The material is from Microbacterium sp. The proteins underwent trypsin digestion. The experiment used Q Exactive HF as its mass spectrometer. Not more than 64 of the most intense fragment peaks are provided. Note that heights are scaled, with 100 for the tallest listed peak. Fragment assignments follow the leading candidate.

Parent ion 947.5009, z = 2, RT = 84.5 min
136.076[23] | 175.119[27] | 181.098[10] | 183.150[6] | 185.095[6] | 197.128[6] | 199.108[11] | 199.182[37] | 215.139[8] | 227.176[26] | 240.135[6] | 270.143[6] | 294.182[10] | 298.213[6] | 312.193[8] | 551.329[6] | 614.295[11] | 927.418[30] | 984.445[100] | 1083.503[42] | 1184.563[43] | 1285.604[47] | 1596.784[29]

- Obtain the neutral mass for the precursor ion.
  Neutral mass = 2 × (m/z − 1.00728) = 1892.987 Da.

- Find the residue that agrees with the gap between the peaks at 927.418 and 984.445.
  Gap of 57.027 observed, consistent with residue mass 57.021 for glycine (G).

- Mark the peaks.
  175.119 (y1 +R) | 614.295 (y4 +FYE) | 927.418 (y7 +PTD) | 984.445 (y8 +G) | 1083.503 (y9 +V) | 1184.563 (y10 +T) | 1285.604 (y11 +T) | 1596.784 (y14 +PTL) | 227.176 (b2 +LI) | 298.213 (b3 +A) | 199.182 (a2) | 181.098 (int(PT-H2O)) | 197.128 (int(TL-H2O)) | 199.108 (int(PT)) | 215.139 (int(TL)) | 270.143 (int(APT)) | 294.182 (int(PTL-H2O)) | 312.193 (int(PTL)) | 136.076 (immonium Y)

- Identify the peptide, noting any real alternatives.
  LIAPTLTTVGPTDFYER
Match confidence: 0.99